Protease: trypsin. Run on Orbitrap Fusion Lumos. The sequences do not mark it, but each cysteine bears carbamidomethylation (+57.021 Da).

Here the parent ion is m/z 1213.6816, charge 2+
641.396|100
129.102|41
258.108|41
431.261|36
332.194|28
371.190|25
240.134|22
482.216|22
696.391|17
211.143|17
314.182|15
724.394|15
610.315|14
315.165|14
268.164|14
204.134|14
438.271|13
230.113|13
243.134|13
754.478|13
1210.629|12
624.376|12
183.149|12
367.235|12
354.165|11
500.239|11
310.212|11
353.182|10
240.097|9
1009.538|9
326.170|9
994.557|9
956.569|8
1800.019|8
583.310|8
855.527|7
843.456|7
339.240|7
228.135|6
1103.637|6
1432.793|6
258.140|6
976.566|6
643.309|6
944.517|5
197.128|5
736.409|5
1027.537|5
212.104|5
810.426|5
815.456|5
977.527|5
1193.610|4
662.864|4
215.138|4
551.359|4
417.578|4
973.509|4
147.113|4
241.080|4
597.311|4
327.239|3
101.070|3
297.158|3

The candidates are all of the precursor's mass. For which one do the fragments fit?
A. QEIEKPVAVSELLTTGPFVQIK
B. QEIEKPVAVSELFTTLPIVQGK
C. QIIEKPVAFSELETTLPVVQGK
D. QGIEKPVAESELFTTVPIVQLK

Candidate B. b and y ions matched: 8 for A, 15 for B, 4 for C and 1 for D.

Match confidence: near certain, 99%
What each peak is:
mz,ion
641.396,y6
129.102,y1-H2O
258.108,b2
431.261,y4
332.194,y3
371.190,b3
482.216,b4-H2O
211.143,int(LP)
314.182,y3-H2O
610.315,b5-H2O
315.165,y3-NH3
268.164,int(PVA)
204.134,y2
438.271,int(PIVQ)
230.113,a2
243.134,int(EI)
754.478,y7
1210.629,b11
624.376,y6-NH3
183.149,int(LP-CO)
367.235,int(PVAV)
354.165,b3-NH3
500.239,b4
310.212,int(PIV)
353.182,b3-H2O
240.097,b2-H2O
994.557,b9
956.569,y9
583.310,int(PVAVSE)
855.527,y8
228.135,int(VQ)
1103.637,y10
1432.793,y13
197.128,int(PV)
977.527,b9-NH3
1193.610,b11-NH3
215.138,int(TL)
147.113,y1
241.080,b2-NH3
597.311,b11-NH3 2+
101.070,a1